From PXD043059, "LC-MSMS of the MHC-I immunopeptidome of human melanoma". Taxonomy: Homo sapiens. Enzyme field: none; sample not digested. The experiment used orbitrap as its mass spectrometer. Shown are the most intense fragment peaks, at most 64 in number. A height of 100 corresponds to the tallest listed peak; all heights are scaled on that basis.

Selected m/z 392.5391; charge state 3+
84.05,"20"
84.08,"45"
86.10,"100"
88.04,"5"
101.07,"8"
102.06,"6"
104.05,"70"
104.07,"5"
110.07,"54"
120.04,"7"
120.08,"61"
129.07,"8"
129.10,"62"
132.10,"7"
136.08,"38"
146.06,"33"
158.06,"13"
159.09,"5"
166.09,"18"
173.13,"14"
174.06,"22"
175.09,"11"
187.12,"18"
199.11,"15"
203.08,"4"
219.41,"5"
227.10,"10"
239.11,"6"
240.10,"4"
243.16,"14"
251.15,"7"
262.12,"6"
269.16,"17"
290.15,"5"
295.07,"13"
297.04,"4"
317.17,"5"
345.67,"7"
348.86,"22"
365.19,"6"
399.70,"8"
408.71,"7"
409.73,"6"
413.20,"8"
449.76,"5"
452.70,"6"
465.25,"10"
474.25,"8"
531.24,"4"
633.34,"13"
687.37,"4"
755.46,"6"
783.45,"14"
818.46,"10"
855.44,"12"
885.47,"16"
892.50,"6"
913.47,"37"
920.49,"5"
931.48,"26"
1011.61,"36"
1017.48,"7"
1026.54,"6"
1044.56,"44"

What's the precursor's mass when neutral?
Take the m/z, subtract 1.00728, multiply what remains by 3, and you get 1174.595 Da.

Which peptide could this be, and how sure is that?
MPEGKHNLHL
Match confidence: 0.99
Lower-ranked matches: n/a

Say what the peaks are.
84.05 is immonium E-H2O | 84.08 is immonium K-NH3 | 86.10 is immonium L/I | 102.06 is immonium E | 104.05 is immonium M | 110.07 is immonium H | 132.10 is y1 | 251.15 is y2-H2O | 269.16 is y2 | 317.17 is y5++ | 348.86 is y9+++ | 365.19 is int(HNL) | 409.73 is y7++ | 465.25 is y8-H2O++ | 474.25 is y8++ | 633.34 is y5 | 818.46 is y7 | 1026.54 is y9-H2O | 1044.56 is y9